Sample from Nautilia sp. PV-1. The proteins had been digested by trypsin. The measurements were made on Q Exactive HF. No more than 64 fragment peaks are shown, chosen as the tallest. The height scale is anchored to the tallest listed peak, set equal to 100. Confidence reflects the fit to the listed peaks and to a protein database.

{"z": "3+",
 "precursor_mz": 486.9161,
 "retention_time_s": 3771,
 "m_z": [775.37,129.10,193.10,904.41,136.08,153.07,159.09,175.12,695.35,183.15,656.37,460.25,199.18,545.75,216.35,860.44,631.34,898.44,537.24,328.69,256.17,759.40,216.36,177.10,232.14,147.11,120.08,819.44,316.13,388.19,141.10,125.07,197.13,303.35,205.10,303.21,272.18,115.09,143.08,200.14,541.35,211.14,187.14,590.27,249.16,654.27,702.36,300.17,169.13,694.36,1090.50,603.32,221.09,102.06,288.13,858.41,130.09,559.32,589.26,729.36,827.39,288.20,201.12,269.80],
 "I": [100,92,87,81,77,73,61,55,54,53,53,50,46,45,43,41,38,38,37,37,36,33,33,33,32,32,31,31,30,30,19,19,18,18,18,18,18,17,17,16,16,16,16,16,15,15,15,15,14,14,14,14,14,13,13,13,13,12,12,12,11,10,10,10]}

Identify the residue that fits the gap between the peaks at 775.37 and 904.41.
A gap of 129.04 fits glutamate (E), residue mass 129.04.

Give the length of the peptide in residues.
It has 13 residues.

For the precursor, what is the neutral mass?
It comes to 1457.726 Da, via (m/z − 1.00728) × 3.

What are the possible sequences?
AAIIWEGDNGEKR
Estimated confidence: near certain
Alternatives: none found

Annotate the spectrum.
175.12 = y1 +R, 303.21 = y2 +K, 603.32 = y5 +NGE, 775.37 = y7 +GD, 388.19 = y7²⁺, 904.41 = y8 +E, 1090.50 = y9 +W, 545.75 = y9²⁺, 143.08 = b2 +AA, 256.17 = b3 +I, 537.24 = y9-NH3²⁺, 125.07 = b2-H2O, 115.09 = a2, 102.06 = E immonium, 159.09 = W immonium

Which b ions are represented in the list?
b2 and b3.